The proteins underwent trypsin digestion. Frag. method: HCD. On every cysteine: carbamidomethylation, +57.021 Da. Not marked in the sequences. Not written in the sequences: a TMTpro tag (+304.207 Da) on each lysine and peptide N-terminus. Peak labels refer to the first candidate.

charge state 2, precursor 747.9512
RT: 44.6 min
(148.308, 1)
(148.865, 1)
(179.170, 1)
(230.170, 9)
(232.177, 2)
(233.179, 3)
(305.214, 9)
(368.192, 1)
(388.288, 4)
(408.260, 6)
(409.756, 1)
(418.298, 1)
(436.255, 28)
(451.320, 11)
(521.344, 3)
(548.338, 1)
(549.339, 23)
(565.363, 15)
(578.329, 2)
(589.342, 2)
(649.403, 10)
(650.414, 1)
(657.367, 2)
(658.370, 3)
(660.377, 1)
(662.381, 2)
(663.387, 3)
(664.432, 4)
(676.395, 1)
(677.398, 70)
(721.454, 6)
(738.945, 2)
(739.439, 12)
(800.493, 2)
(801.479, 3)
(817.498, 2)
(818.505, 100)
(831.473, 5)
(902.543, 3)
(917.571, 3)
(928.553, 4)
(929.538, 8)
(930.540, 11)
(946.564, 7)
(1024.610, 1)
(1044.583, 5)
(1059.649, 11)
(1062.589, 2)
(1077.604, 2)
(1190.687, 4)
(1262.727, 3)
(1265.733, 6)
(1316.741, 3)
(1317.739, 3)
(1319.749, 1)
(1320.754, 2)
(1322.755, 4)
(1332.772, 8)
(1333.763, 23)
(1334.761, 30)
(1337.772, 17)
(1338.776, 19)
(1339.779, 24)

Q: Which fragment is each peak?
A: 451.320: y1 +K, 565.363: y2 +N, 664.432: y3 +V, 721.454: y4 +G, 818.505: y5 +P, 409.756: y5 2+, 946.564: y6 +Q, 1059.649: y7 +L, 436.255: b1 +M, 549.339: b2 +L, 677.398: b3 +Q, 831.473: b5 +PG, 930.540: b6 +V, 1044.583: b7 +N, 548.338: y2-NH3, 801.479: y5-NH3, 929.538: y6-NH3, 660.377: b3-NH3, 408.260: a1, 521.344: a2, 649.403: a3, 902.543: a6, 738.945: parent-H2O 2+, 739.439: parent-NH3 2+, 368.192: internal PGVN, 305.214: tag ion

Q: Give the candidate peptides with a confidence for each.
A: MLQPGVNK
Assignment confidence: 99%
Other candidates: none found

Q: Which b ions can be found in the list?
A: b1, b2, b3, b5, b6 and b7.

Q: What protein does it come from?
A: Potassium/sodium hyperpolarization-activated cyclic nucleotide-gated channel 1 (Hcn1, O88704), residues 90 to 97; number of other genes with the same peptide: 1.

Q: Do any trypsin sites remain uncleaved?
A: No site was missed.

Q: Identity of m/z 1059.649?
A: The peak at m/z 1059.649 comes from y7, that is, the last 7 residues (LQPGVNK), charge 1+.